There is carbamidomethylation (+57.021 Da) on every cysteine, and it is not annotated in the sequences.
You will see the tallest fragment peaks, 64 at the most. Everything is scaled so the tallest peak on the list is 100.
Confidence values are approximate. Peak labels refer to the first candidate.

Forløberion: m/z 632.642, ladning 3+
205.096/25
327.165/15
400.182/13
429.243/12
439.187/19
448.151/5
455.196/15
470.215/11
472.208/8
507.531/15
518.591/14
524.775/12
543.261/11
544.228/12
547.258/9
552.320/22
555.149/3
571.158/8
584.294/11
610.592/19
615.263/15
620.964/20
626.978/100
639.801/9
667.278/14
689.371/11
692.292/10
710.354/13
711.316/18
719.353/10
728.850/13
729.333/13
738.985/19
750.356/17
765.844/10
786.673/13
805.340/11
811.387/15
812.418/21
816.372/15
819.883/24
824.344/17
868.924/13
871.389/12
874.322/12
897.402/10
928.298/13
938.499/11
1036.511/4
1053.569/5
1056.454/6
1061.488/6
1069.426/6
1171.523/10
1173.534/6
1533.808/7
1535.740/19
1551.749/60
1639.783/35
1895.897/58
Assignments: 626.98 parent-NH3 3+, 1551.75 y13, 819.88 y14 2+, 552.32 y4, 615.26 internal PGTETE, 811.39 y14-NH3 2+, 327.17 b3-H2O, 729.33 b7, 524.78 y8-H2O 2+, 584.29 y9 2+, 689.37 y5, 639.80 y10-H2O 2+
Match: EKSPGTETETFHTIYR
Estimated confidence: 0.90
Elemental formula: C83H126N22O29
Source protein: Transmembrane protein 186 (Tmem186, Q9CR76)
Position in protein: 46-61
Precursor neutral mass: 1894.904 Da

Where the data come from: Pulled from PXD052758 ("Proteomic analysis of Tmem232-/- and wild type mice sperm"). Organism: Mus musculus. Sample details: material: sperm from caudal epididymis; time: 8 weeks old; multiplexed genotypes: Tmem232 knockout and wild type. The peptides result from digestion with trypsin. Mass spectrometer used: timsTOF Pro. Charge deconvolution was applied to those fragments whose charge was readable.